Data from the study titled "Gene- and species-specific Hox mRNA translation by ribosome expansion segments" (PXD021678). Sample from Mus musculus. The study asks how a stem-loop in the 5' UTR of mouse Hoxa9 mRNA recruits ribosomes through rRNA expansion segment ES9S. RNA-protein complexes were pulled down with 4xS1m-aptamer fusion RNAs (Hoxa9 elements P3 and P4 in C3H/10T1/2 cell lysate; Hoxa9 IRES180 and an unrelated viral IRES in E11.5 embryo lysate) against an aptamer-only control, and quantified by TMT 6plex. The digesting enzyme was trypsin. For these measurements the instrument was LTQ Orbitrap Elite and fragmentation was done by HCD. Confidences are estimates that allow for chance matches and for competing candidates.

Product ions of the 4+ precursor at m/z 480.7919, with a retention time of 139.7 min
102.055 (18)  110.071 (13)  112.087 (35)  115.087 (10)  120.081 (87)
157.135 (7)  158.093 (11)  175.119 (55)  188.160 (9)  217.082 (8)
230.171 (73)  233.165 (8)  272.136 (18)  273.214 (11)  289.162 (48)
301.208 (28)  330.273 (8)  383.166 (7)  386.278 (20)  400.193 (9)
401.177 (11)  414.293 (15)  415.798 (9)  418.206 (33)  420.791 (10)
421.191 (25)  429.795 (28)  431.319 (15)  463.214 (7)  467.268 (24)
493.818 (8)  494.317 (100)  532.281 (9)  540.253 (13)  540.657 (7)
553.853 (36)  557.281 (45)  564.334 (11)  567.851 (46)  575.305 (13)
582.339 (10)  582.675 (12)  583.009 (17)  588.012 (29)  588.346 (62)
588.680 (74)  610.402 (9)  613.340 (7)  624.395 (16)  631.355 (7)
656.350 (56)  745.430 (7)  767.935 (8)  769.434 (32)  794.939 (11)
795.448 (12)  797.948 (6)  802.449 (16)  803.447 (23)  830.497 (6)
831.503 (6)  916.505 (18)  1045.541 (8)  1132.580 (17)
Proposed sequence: (+229.16)-ALK(+229.16)SEFLVRENR
How sure: 99%
PTMs: a TMT 6/10/11-plex tag on the N-terminus and a TMT 6/10/11-plex tag on K3
Theoretical neutral mass: 1919.1358 Da
Bond coverage: 10 of 11
Residues whose order the peaks leave open: V8-R9
Ions assigned: b5++ = 494.32, immonium F = 120.08, cleaved tag = 230.17, y5-NH3 = 656.35, y1 = 175.12, y2 = 289.16, b6++ = 567.85, y4-NH3 = 557.28, immonium R-NH3 = 112.09, y3 = 418.21, y6-NH3 = 769.43, b1 = 301.21, b4++ = 429.80, y7++ = 467.27, b3++ = 386.28, y2-NH3 = 272.14, y7-NH3 = 916.51, immonium E = 102.06, y9-NH3 = 1132.58, b7++ = 624.40, b2 = 414.29, y9++ = 575.31, y3-NH3 = 401.18, y1-NH3 = 158.09, a1 = 273.21, b4-H2O++ = 420.79, y3-H2O = 400.19, internal-SE = 217.08, y8-NH3 = 1045.54, y11+++ = 540.66